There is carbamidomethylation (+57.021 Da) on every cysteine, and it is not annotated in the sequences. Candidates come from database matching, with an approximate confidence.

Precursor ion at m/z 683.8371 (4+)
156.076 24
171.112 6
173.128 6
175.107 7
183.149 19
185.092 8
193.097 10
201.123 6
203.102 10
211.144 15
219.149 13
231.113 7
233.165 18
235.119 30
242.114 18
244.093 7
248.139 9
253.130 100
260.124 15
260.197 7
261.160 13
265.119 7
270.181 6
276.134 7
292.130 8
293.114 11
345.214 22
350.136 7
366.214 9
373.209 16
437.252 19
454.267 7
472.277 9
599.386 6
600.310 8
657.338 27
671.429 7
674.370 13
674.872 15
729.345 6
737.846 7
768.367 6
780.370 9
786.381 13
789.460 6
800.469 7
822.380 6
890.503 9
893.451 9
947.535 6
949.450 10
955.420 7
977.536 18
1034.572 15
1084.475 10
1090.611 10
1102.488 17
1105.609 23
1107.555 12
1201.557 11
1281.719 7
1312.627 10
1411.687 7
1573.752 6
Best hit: TTGIVFDSGDGVSHTVPIYEGYALPH
Confidence: 0.99
Lower-ranked matches: -
Modified residues: none
Formula: C124H182N30O40
Calculated mass: 2731.3130 Da
Observed mass: 2731.319 Da
Specificity: one end was not made by the enzyme
Annotation: 156.076 y1 | 175.107 a2 | 185.092 b2-H2O | 203.102 b2 | 235.119 y2-H2O | 242.114 b3-H2O | 253.130 y2 | 260.124 b3 | 270.181 internal GIV | 292.130 internal GYA | 345.214 a4 | 350.136 internal FDS | 366.214 y3 | 373.209 b4 | 437.252 y4 | 454.267 b5-H2O | 472.277 b5 | 600.310 y5 | 657.338 y6 | 737.846 b15++ | 768.367 y7-H2O | 786.381 y7 | 949.450 y8 | 1573.752 b16

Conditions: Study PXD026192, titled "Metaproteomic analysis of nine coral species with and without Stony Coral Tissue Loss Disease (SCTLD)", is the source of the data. Conditions of this sample: organism: Meandrina meandrites; material: coral nubbin (tissue with skeleton). Digestion enzyme: trypsin. Tandem mass spectra were obtained on Orbitrap Fusion Lumos.